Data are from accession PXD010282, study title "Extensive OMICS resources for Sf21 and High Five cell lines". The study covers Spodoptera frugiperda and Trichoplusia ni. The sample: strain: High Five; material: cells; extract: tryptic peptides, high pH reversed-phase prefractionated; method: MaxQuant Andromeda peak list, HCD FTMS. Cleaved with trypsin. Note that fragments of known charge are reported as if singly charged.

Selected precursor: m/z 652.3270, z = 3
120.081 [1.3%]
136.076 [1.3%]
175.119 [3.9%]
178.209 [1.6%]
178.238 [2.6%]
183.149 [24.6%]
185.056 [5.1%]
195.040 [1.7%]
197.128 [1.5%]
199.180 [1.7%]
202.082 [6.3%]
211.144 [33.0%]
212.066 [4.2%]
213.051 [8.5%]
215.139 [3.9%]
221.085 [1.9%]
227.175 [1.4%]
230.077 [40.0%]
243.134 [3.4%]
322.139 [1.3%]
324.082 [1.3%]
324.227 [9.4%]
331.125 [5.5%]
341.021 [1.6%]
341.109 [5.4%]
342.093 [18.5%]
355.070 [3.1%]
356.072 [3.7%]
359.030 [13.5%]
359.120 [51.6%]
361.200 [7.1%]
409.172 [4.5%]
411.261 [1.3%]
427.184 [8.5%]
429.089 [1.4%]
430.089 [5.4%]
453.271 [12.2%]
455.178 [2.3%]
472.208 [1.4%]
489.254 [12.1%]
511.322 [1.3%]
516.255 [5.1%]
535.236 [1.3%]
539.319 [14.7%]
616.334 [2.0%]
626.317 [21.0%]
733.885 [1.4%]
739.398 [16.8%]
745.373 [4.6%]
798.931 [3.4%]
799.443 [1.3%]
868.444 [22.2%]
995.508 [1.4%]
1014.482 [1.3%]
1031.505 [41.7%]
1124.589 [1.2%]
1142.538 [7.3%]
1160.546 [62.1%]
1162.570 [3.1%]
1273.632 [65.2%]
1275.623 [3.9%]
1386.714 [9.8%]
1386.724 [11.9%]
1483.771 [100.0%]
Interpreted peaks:
y1+ +R: 175.119
y2+ +W: 361.200
y3+ +Q: 489.254
y4+ +H: 626.317
y5+ +L: 739.398
y6+ +E: 868.444
y7+ +Y: 1031.505
y7++: 516.255
y8+ +E: 1160.546
y9+ +I: 1273.632
y10+ +L: 1386.714
y11+ +P: 1483.771
y12++ +I: 798.931
b2+ +DN: 230.077
b3+ +E: 359.120
b4+ +I: 472.208
y7-NH3+: 1014.482
y8-H2O+: 1142.538
b2-H2O+: 212.066
b2-NH3+: 213.051
b3-H2O+: 341.109
b3-NH3+: 342.093
b4-NH3+: 455.178
a2+: 202.082
a3+: 331.125
int IP-CO: 183.149
int LI-CO: 199.180
int IP: 211.144
int EI-CO: 215.139
int LI: 227.175
int EI: 243.134
int IPL: 324.227
int EIPL: 453.271
int PLIEY: 616.334
int PLIEYE: 745.373
Imm-Y: 136.076
Call: DNEIPLIEYELHQWR [99%]
Molecular formula: C89H131N23O27
Precursor mass error: +0.4 ppm
Matched intensity: 86%
Backbone bonds with an ion: 13 of 14
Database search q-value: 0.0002
From protein: Acyl-coenzyme A oxidase (LOC113508797, A0A7E5X5H0)
Location: 340-354
Organism: Trichoplusia ni
Measured neutral mass: 1953.959 Da
Order taken from the database: D1-N2